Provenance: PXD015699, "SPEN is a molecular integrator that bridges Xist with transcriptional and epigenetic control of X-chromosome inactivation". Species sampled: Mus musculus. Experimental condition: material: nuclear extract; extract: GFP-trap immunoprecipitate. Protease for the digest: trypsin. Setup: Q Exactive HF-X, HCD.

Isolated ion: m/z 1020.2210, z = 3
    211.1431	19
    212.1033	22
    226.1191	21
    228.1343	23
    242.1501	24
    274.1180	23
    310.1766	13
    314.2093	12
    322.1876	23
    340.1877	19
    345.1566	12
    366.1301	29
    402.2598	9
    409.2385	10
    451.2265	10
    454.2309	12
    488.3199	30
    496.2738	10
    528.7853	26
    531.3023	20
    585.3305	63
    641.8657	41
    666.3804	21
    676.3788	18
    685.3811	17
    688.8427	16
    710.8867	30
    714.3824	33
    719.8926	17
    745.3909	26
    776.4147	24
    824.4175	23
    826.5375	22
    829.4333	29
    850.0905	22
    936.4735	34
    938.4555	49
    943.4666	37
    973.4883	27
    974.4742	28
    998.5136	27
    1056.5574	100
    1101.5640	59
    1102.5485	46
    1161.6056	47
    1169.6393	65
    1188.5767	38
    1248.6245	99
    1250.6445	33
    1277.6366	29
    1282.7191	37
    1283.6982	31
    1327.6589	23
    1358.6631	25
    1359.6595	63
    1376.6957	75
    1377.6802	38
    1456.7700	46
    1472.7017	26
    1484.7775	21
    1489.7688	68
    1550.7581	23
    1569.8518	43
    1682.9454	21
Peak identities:
488.3199 → y4
1161.6056 → y10
1248.6245 → y11 +S
1376.6957 → y12 +Q
688.8427 → y12++
1489.7688 → y13 +L
745.3909 → y13++
274.1180 → b2 +SW
345.1566 → b3 +A
943.4666 → b9
1056.5574 → b10 +I
528.7853 → b10++
1169.6393 → b11 +I
585.3305 → b11++
1282.7191 → b12 +L
641.8657 → b12++
685.3811 → b13++ +S
1456.7700 → b14 +S
1569.8518 → b15 +L
1682.9454 → b16 +L
1358.6631 → y12-H2O
1359.6595 → y12-NH3
676.3788 → b13-H2O++
719.8926 → b14-H2O++
1277.6366 → b24-NH3++
228.1343 → internal IN
242.1501 → internal LQ
314.2093 → internal ILS
Sequence: SWASINRGAIILSSLLQSCDQEVVNKVK
Confidence: 90%
Formula: C133H224N38O42S; Calculated mass: 3057.6281 Da; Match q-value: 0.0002; Protein match: Pumilio homolog 3 (Pum3, Q8BKS9); Stretches of unproven order: S1-W2, S4-A9, C19-V24, N25-K28